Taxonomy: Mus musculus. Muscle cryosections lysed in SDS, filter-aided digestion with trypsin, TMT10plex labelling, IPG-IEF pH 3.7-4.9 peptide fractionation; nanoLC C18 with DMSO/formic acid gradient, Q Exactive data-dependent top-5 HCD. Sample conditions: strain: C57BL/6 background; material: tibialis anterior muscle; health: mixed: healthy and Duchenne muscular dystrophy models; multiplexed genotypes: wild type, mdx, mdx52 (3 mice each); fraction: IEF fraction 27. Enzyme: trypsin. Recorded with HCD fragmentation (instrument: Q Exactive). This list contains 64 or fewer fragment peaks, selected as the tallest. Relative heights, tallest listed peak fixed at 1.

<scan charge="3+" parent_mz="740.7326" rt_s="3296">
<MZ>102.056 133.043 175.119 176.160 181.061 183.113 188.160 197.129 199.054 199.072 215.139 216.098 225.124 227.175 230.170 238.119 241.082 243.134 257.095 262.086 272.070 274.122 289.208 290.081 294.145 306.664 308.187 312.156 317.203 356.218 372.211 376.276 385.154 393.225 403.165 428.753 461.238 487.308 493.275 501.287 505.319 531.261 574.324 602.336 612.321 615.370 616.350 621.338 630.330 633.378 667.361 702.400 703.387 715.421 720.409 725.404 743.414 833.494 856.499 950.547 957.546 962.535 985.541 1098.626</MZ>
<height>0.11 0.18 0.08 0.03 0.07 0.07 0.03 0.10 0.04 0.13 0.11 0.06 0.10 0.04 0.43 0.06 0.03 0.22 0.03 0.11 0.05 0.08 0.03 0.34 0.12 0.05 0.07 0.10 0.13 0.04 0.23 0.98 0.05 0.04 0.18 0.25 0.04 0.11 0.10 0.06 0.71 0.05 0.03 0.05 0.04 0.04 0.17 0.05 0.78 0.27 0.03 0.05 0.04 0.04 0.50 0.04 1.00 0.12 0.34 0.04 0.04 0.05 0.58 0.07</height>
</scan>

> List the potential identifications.
  [TMT6plex]-SPSELLEIC[Carbamidomethyl]ELSQEK[TMT6plex] (99%)

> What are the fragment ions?
| m/z | ion |
|---|---|
| 376.276 | y1 |
| 505.319 | y2 |
| 633.378 | y3 |
| 720.409 | y4 |
| 833.494 | y5 |
| 962.535 | y6 |
| 317.203 | b1 |
| 501.287 | b3 |
| 630.330 | b4 |
| 743.414 | b5 |
| 856.499 | b6 |
| 985.541 | b7 |
| 1098.626 | b8 |
| 487.308 | y2-H2O |
| 615.370 | y3-H2O |
| 616.350 | y3-NH3 |
| 308.187 | y3-H2O^2+ |
| 702.400 | y4-H2O |
| 703.387 | y4-NH3 |
| 612.321 | b4-H2O |
| 725.404 | b5-H2O |
| 289.208 | a1 |
| 602.336 | a4 |
| 715.421 | a5 |
| 957.546 | a7 |
| 215.139 | int. EL-CO |
| 216.098 | int. SQ |
| 225.124 | int. EL-H2O |
| 227.175 | int. LL |
| 243.134 | int. EL |
| 262.086 | int. C[Carbamidomethyl]E-CO |
| 272.070 | int. C[Carbamidomethyl]E-H2O |
| 274.122 | int. IC[Carbamidomethyl] |
| 290.081 | int. C[Carbamidomethyl]E |
| 356.218 | int. ELL |
| 385.154 | int. EIC[Carbamidomethyl]-H2O |
| 403.165 | int. EIC[Carbamidomethyl] |
| 102.056 | Imm-E |
| 133.043 | Imm-C(cam) |
| 230.170 | tag ion |

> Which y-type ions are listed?
y1, y2, y3, y4, y5 and y6.